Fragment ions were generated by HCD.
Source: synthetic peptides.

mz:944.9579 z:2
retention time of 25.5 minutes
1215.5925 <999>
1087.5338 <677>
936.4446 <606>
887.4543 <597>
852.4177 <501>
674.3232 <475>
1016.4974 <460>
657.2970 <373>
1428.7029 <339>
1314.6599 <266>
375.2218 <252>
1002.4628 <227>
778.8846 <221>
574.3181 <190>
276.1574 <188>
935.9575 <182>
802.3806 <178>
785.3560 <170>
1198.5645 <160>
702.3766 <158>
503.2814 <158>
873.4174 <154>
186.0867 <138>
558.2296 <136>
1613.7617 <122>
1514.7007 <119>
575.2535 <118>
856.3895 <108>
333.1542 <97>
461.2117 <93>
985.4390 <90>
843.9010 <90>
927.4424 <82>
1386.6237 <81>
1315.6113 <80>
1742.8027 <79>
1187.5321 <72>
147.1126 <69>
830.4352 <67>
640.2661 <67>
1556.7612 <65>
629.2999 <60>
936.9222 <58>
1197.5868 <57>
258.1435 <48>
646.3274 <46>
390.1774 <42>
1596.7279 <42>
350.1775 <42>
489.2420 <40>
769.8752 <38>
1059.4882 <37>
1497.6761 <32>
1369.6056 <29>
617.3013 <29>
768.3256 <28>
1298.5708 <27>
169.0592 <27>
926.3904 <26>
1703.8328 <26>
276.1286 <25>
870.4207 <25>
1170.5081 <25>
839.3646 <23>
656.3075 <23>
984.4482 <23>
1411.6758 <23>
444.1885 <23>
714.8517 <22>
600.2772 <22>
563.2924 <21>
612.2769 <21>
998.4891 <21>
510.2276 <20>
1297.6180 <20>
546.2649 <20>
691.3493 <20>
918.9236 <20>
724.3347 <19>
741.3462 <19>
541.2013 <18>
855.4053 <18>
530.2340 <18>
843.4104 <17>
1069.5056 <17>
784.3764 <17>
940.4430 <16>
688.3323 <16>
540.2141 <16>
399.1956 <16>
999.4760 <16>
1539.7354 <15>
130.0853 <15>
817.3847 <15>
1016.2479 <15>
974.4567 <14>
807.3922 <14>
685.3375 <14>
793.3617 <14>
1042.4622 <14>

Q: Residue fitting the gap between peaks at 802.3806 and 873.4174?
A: The observed gap, 71.0368, agrees with the residue mass of alanine (A), 71.0371.

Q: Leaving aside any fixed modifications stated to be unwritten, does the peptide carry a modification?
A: No, none to report.

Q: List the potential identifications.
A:
#1 GQFQNVQAEGQQAQVEK: 99%

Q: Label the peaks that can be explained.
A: y11 at 1215.5925, y10 at 1087.5338, precursor-NH3++ at 936.4446, y8 at 887.4543, y15++ at 852.4177, b6 at 674.3232, y9 at 1016.4974, b6-NH3 at 657.2970, y13 at 1428.7029, y12 at 1314.6599, y3 at 375.2218, b9 at 1002.4628, y14++ at 778.8846, y5 at 574.3181, y2 at 276.1574, precursor-H2O++ at 935.9575, b7 at 802.3806, b7-NH3 at 785.3560, y11-NH3 at 1198.5645, y6 at 702.3766, y4 at 503.2814, b8 at 873.4174, b2 at 186.0867, b5-NH3 at 558.2296, b15 at 1613.7617, b14 at 1514.7007, b5 at 575.2535, b8-NH3 at 856.3895, b3 at 333.1542, b4 at 461.2117, b9-NH3 at 985.4390, y15-NH3++ at 843.9010, b13 at 1386.6237, b16 at 1742.8027, b11 at 1187.5321, y1 at 147.1126, y7 at 830.4352, y14 at 1556.7612, y11-H2O at 1197.5868, y2-H2O at 258.1435, a6 at 646.3274, internal-FQN at 390.1774, b15-NH3 at 1596.7279, internal-FQNV at 489.2420, y14-H2O++ at 769.8752, b10 at 1059.4882, b14-NH3 at 1497.6761, b13-NH3 at 1369.6056, b12-NH3 at 1298.5708, b2-NH3 at 169.0592, y15 at 1703.8328, y8-NH3 at 870.4207, b11-NH3 at 1170.5081, b6-H2O at 656.3075, b9-H2O at 984.4482, y13-NH3 at 1411.6758, b4-NH3 at 444.1885, y13++ at 714.8517, y9-H2O at 998.4891, b8-H2O at 855.4053, y15-H2O++ at 843.4104, b7-H2O at 784.3764, y9-NH3 at 999.4760, y14-NH3 at 1539.7354, y1-NH3 at 130.0853, b10-NH3 at 1042.4622

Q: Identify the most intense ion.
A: m/z 1215.5925 is identified as y11, representing the last 11 residues (QAEGQQAQVEK), charge 1+.